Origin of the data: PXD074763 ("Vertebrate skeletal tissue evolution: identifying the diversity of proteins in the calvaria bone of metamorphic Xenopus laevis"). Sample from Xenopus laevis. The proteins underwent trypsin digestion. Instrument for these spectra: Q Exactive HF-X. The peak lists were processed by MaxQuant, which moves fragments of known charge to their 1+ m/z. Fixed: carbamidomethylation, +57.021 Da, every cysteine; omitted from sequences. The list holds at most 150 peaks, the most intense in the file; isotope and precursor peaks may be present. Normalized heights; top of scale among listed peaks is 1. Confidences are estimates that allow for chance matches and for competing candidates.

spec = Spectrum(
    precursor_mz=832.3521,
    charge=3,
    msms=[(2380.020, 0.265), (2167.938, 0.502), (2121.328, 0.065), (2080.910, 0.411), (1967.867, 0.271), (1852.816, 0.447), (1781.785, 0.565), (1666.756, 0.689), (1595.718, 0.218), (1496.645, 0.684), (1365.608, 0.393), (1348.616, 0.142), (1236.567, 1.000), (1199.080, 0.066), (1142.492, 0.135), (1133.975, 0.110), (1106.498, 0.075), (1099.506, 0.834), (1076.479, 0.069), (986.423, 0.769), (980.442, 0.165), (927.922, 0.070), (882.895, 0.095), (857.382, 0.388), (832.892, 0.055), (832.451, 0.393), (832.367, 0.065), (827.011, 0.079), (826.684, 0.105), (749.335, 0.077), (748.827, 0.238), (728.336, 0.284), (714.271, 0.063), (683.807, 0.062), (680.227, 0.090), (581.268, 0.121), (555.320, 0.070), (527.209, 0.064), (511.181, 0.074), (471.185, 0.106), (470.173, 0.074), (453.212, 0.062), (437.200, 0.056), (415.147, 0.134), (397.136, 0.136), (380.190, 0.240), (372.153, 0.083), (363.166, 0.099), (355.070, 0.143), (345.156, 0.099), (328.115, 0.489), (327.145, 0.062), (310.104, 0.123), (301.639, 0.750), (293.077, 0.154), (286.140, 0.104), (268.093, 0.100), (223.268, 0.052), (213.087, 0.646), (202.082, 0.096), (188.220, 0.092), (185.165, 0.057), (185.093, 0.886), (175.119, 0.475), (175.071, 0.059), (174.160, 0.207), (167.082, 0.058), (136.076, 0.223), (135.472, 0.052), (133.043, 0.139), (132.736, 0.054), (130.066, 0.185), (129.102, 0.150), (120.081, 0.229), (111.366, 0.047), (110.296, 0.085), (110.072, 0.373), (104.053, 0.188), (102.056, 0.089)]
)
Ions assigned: 175.119 = y1 +R, 453.212 = y3 +YD, 581.268 = y4 +Q, 728.336 = y5 +F, 857.382 = y6 +E, 986.423 = y7 +E, 1099.506 = y8 +L, 1236.567 = y9 +H, 1365.608 = y10 +E, 1496.645 = y11 +M, 748.827 = y11 2+, 1595.718 = y12 +V, 1666.756 = y13 +A, 1781.785 = y14 +D, 1852.816 = y15 +A, 2080.910 = y17 +NN, 2167.938 = y18 +S, 2380.020 = y20 +PD, 213.087 = b2 +DP, 328.115 = b3 +D, 415.147 = b4 +S, 714.271 = b7 +NNA, 310.104 = b3-H2O, 397.136 = b4-H2O, 511.181 = b5-H2O, 185.093 = a2, 826.684 = prec-NH3 3+, 202.082 = internal SN, 286.140 = internal DAV, 372.153 = internal NADA, 102.056 = Imm-E, 104.053 = Imm-M, 110.072 = Imm-H, 120.081 = Imm-F, 136.076 = Imm-Y, 749.335 = y11 2+ isotope, 827.011 = prec-NH3 3+ isotope
Peptide call: DPDSNNADAVMEHLEEFQYDR - high, 99%
Mods: none | Elemental formula: C104H151N29O41S | Error: +0.1 ppm | Matched intensity: 71% | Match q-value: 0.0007 | Precursor neutral mass: 2494.034 Da | Residues the ladder does not order: Y19-D20